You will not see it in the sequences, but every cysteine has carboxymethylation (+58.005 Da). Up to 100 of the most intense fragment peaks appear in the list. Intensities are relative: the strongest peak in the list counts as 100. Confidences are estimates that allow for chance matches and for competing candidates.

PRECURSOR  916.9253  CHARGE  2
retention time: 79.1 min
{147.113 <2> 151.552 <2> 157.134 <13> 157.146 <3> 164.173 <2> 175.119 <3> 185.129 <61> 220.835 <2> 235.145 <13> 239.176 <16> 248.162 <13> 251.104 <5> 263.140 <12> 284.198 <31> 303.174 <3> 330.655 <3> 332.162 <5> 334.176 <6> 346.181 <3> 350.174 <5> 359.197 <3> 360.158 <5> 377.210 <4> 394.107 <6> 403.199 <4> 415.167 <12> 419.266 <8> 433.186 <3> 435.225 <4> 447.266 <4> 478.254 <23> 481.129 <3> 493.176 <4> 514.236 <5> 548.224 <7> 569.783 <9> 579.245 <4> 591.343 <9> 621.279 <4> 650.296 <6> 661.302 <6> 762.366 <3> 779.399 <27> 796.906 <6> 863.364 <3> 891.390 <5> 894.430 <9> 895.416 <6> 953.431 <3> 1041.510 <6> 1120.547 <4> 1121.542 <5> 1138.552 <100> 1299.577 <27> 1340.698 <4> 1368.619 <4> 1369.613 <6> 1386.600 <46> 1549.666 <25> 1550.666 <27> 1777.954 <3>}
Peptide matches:
1) IAVYSCPFDGMITETK - 0.99
Mods: only the fixed ones
Formula: C81H125N17O27S2
Theoretical neutral mass: 1831.8372 Da
Precursor mass error: -0.6 ppm
Share of listed intensity explained: 82%
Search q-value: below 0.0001
Fragment matches:
y_1: 147.113
a_2: 157.134
b_2: 185.129
VY-CO internal: 235.145
y_2: 248.162
YS internal: 251.104
VY internal: 263.140
b_3: 284.198
VYS-H2O internal: 332.162
AVY internal: 334.176
MIT internal: 346.181
VYS internal: 350.174
y_3-H2O: 359.197
PFD internal: 360.158
y_3: 377.210
a_4: 419.266
b_4: 447.266
y_4: 478.254
SCPF internal: 493.176
PFDGM internal: 548.224
y_10^2+: 569.783
y_5: 591.343
y_11^2+: 650.296
PFDGMI internal: 661.302
y_7-NH3: 762.366
y_7: 779.399
y_8: 894.430
y_9: 1041.510
y_10-H2O: 1120.547
y_10-NH3: 1121.542
y_10: 1138.552
y_11: 1299.577
y_12: 1386.600
y_13: 1549.666
y_13 isotope: 1550.666

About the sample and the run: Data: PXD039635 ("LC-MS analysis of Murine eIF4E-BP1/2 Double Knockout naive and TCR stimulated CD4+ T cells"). Sample from Mus musculus. Sample conditions: material: CD4+ T cells. Peptides were generated by digestion with trypsin. The spectra were recorded on Orbitrap Fusion.